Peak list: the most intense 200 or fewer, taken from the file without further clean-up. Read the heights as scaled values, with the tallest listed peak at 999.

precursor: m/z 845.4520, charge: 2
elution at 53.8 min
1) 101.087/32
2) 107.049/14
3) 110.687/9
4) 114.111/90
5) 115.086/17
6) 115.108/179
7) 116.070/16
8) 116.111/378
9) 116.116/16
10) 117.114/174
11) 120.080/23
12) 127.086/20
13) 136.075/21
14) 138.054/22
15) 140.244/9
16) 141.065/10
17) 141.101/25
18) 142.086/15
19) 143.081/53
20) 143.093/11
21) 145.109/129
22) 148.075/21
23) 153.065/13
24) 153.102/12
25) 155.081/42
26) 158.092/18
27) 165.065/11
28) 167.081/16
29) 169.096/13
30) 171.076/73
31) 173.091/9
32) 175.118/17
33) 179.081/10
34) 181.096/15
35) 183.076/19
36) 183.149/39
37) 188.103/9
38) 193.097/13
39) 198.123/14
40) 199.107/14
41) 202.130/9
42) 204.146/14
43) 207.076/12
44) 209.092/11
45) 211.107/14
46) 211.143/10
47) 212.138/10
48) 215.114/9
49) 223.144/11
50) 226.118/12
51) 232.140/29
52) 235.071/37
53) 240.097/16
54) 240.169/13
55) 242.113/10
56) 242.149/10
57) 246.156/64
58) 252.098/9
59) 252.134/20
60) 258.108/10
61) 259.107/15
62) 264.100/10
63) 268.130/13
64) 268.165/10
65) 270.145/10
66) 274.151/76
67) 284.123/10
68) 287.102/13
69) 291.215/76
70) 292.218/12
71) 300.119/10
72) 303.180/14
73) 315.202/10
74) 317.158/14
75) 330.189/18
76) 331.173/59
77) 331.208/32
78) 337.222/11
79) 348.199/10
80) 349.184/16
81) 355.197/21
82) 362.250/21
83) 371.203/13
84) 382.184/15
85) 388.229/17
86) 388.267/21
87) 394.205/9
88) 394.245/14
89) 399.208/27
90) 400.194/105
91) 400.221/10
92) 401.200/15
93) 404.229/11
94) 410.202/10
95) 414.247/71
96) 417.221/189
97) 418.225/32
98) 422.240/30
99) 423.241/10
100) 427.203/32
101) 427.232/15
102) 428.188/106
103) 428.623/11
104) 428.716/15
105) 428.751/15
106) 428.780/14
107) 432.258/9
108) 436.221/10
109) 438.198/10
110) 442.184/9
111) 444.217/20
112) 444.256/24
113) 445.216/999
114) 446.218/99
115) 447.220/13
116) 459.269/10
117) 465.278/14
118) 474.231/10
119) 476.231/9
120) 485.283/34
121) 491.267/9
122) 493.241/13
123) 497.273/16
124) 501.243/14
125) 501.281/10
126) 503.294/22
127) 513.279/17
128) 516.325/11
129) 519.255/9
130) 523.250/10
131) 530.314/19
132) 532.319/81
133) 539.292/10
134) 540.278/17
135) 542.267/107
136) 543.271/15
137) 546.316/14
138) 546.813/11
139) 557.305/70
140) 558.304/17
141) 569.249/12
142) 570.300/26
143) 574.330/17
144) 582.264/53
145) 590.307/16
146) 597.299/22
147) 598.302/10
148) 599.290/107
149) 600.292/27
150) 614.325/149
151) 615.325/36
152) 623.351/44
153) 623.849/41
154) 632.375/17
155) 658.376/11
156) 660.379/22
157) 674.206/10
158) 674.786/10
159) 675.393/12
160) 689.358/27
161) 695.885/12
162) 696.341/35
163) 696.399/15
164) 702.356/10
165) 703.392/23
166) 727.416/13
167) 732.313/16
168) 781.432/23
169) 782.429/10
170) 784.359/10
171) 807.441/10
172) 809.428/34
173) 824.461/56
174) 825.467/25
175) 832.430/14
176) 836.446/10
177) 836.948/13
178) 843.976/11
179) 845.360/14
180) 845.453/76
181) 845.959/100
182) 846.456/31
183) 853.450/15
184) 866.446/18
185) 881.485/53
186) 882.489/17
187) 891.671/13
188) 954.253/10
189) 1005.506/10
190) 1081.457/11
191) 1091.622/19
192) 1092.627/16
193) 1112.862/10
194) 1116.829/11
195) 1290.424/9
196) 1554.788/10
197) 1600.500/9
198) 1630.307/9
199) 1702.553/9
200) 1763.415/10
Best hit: (itraq4)-EGNPGPLGPIGP(ox)P(ox)GVR (prob. 0.90)
Mods: an iTRAQ 4-plex tag on the N-terminus, oxidation on P12 and oxidation on P13 | Theoretical neutral mass: 1688.8968 Da | Precursor error: -4.3 ppm | Intensity explained: 67% | Bonds covered: 14 of 15 | From protein: Collagen alpha-2(V) chain (COL5A2, P05997) | Observed mass: 1688.889 Da
Peak identities: 445.22 b3; 116.11 reporter; 417.22 a3; 115.11 reporter; 117.11 reporter; 614.33 y6; 145.11 cleaved tag; 542.27 b4; 599.29 b5; 428.19 b3-NH3; 845.96 p 2+ isotope; 446.22 b3 isotope; 114.11 reporter; 274.15 b1; 845.45 p 2+; 171.08 internal GP(ox); 557.31 y5; 246.16 a1; 331.17 b2; 824.46 y8; 143.08 internal GP(ox)-CO; 582.26 b5-NH3; 881.49 y9; 623.35 y13 2+; 155.08 internal PG; 623.85 y13 2+ isotope; 183.15 internal PL-CO; 615.33 y6 isotope; 696.34 b6; 809.43 b7; 331.21 y3; 418.23 a3 isotope; 427.20 b3-H2O; 846.46 p 2+ 2nd isotope; 422.24 internal PGPLG; 600.29 b5 isotope; 825.47 y8 isotope; 444.26 y4; 781.43 a7; 597.30 y6-NH3; 252.13 internal PGP; 127.09 internal PG-CO; 1091.62 y11; 866.45 b8; 158.09 y1-NH3; 558.30 y5 isotope; 882.49 y9 isotope; 175.12 y1; 540.28 y5-NH3; 1092.63 y11 isotope; 116.12 reporter; 427.23 y4-NH3; 543.27 b4 isotope; 303.18 a2; 546.32 y11 2+; 447.22 b3 2nd isotope; 727.42 y7; 836.95 p-NH3 2+; 546.81 y11 2+ isotope; 782.43 a7 isotope; 423.24 internal PGPLG isotope; 284.12 internal GP(ox)P(ox); 270.15 internal P(ox)GV; 598.30 y6-NH3 isotope; 211.14 internal PL; 807.44 y8-NH3; 268.17 internal GPL; 836.45 p-H2O 2+

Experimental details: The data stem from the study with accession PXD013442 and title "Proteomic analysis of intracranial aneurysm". Organism(s): Homo sapiens. The study examines the proteomic basis of intracranial aneurysm formation, rupture and subsequent cerebral vasospasm. Pooled brain vessel tissue and serum from three patient subgroups with intracranial aneurysm and a control group without cerebrovascular disorder were compared by iTRAQ labelling, with each run holding all four groups. Recorded for this sample: material: brain vessel tissue; groups in itraq mix: control and three intracranial aneurysm subgroups (pooled). The proteins had been digested by trypsin. Precursors were fragmented using HCD; instrument: LTQ Orbitrap.